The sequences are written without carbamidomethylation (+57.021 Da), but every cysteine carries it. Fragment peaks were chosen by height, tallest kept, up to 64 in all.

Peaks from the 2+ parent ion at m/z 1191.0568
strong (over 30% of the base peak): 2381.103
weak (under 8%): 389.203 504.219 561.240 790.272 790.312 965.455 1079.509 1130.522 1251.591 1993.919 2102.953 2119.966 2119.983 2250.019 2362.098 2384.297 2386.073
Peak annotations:
389.203	y3
504.219	b7
561.240	b8
790.312	b11
965.455	y8
1079.509	y9
1130.522	b15
1251.591	y11
2102.953	b24-H2O
2119.983	y23
2250.019	b25
2381.103	prec
Likeliest peptide: GGFGGGAGGGDGGILTANEKSTMQEL (fairly high)
Theoretical neutral mass: 2380.0965 Da | Cleavages seen: 9 of 25 | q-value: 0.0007 | Source protein: Keratin, type I cytoskeletal 9 (KRT9, P35527) | Organism: Homo sapiens | Order not fixed by the main ion series: G1-F3, G4-A7, G9-D11, G12-L15, T16-A17, E19-M23, Q24-E25

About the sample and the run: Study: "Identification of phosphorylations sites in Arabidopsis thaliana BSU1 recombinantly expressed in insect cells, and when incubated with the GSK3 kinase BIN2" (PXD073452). Biological source: Arabidopsis thaliana. The study maps in vitro phosphorylation sites of the Arabidopsis phosphatase BSU1 (Kelch domain, phosphatase domain and full-length protein) expressed in baculovirus-infected insect cells. The proteins were analysed alone (control) or after incubation with the GSK3 kinase BIN2 expressed in E. coli, with ATP and MgCl2. Enzymatic digestion was performed using chymotrypsin.